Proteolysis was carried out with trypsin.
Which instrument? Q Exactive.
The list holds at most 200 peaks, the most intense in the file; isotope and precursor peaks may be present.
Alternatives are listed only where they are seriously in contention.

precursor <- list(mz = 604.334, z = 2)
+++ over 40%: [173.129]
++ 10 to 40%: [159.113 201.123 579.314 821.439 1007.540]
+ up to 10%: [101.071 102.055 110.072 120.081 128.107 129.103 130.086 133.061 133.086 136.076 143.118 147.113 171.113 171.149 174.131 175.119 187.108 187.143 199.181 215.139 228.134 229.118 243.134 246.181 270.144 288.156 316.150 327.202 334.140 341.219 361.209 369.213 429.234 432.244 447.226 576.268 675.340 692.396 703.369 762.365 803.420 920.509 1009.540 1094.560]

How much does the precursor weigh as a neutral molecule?
1206.653 Da, which is the difference m/z − 1.00728 multiplied by 2.

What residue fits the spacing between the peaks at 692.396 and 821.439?
The gap equals 129.043 and corresponds to glutamate (E), which has a residue mass of 129.043.

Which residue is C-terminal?
K, that is, lysine.

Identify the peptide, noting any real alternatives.
SISVELFADVK [0.99]

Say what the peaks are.
102.06: immonium E
120.08: immonium F
129.10: y1-H2O
130.09: y1-NH3
147.11: y1
159.11: internal SV-CO
173.13: a2
174.13: a2 M+1
187.11: internal SV
201.12: b2
215.14: internal EL-CO
229.12: internal VE
243.13: internal EL
246.18: y2
270.14: b3-H2O
288.16: b3
316.15: internal SVE
334.14: internal FAD
361.21: y3
369.21: b4-H2O
429.23: internal ISVE
432.24: y4
447.23: internal LFAD
579.31: y5
692.40: y6
821.44: y7
920.51: y8
1007.54: y9

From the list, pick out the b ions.
b2 and b3.

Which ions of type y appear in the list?
y1, y2, y3, y4, y5, y6, y7, y8 and y9.

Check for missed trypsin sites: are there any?
There are none.

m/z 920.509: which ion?
At m/z 920.509: y8, corresponding to the last 8 residues (VELFADVK), charge 1+.